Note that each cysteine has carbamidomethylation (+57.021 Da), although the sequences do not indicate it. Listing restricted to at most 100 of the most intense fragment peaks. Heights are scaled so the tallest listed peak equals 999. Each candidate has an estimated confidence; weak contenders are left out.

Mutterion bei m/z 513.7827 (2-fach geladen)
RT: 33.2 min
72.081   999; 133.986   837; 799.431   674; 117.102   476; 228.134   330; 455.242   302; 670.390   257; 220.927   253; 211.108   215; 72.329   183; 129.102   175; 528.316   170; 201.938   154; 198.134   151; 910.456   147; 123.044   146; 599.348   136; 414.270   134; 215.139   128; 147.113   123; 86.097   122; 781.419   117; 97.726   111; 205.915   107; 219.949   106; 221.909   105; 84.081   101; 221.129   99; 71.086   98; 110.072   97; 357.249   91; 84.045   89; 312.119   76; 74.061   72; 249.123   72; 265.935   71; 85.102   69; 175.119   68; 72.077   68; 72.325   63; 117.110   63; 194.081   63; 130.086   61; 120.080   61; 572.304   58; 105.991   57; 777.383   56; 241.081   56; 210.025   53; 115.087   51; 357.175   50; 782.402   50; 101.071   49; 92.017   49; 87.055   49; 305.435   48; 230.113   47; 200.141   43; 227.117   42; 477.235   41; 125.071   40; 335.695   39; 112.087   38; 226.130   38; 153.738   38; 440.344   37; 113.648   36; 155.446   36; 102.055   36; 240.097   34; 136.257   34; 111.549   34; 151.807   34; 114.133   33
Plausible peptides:
1. VQEAANGPLK, almost certain, 99%
Error: +0.3 ppm | Explained intensity: 49% | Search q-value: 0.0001 | Protein: Glyceraldehyde-3-phosphate dehydrogenase 2 (Gapdh2, P07487) | Position in protein: 259-268 | Organism: Drosophila melanogaster | Residues whose order the peaks leave open: V1-Q2, P8-L9
Identified fragments:
y1 147.113
y3 357.249
y4 414.270
y5 528.316
y6 599.348
y7 670.390
y7^2 335.695
y8 799.431
b2 228.134
b3 357.175
y1-18 129.102
y1-17 130.086
y8-18 781.419
y8-17 782.402
y9-17 910.456
y9-18^2 455.242
b2-17 211.108
a2 200.141
imm. V 72.081
imm. E-18 84.045
imm. K-17 84.081
imm. L/I 86.097
imm. N 87.055
imm. Q 101.071
imm. E 102.055

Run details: The sample is from Drosophila melanogaster. Conditions of this sample: material: whole adult flies; extract: anti-GFP immunoprecipitate. Enzyme used for proteolysis: trypsin. Data acquired on Q Exactive.